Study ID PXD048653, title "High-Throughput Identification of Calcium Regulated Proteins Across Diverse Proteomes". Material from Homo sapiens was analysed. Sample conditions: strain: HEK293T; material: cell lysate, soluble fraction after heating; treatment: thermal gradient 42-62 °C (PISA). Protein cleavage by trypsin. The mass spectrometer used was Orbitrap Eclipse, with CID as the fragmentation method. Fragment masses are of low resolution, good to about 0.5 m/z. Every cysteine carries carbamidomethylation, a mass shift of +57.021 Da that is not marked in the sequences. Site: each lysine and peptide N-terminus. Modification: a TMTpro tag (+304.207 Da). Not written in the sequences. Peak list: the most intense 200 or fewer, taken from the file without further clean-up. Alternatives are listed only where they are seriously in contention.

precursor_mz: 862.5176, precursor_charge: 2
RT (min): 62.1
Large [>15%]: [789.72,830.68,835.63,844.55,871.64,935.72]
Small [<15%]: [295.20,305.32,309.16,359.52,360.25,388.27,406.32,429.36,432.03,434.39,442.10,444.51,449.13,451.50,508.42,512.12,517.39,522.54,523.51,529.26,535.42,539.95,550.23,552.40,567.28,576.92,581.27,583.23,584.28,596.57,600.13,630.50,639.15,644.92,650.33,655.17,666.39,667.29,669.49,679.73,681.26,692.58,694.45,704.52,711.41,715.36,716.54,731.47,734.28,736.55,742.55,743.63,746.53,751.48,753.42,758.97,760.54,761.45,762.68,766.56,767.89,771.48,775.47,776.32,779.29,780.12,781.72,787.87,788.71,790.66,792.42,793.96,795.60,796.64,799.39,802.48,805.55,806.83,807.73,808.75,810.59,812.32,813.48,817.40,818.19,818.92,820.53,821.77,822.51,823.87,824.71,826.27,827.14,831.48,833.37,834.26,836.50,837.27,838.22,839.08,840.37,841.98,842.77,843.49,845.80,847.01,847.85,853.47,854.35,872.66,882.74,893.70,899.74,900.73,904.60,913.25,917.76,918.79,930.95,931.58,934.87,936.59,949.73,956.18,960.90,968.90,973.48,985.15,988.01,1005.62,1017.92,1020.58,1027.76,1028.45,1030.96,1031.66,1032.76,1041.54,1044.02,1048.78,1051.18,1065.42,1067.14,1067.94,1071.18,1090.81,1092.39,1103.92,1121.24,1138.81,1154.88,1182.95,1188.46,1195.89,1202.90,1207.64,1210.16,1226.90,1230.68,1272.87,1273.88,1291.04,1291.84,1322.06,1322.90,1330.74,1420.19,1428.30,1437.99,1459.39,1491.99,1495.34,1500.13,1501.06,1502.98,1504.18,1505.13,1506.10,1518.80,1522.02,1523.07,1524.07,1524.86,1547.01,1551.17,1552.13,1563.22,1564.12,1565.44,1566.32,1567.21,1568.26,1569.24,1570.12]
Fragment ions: {"451.50": "y1", "522.54": "y2", "692.58": "y4", "789.72": "y5", "917.76": "y6", "1291.04": "y9", "434.39": "b1", "694.45": "b3", "807.73": "b4", "935.72": "b5", "1032.76": "b6", "1202.90": "b8", "899.74": "y6-H2O", "900.73": "y6-NH3", "523.51": "y2 13C", "790.66": "y5 13C", "808.75": "b4 13C", "918.79": "y6 13C", "936.59": "b5 13C"}
Candidates, best first:
#1 EM[+15.9949]IIQPGIAK, probability 0.99
Calculated mass: 1723.0199 Da; Mass error: +0.4 ppm; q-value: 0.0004; Organism: Homo sapiens; Precursor neutral mass: 1723.021 Da; Residues whose order the peaks leave open: M2-I3, G7-I8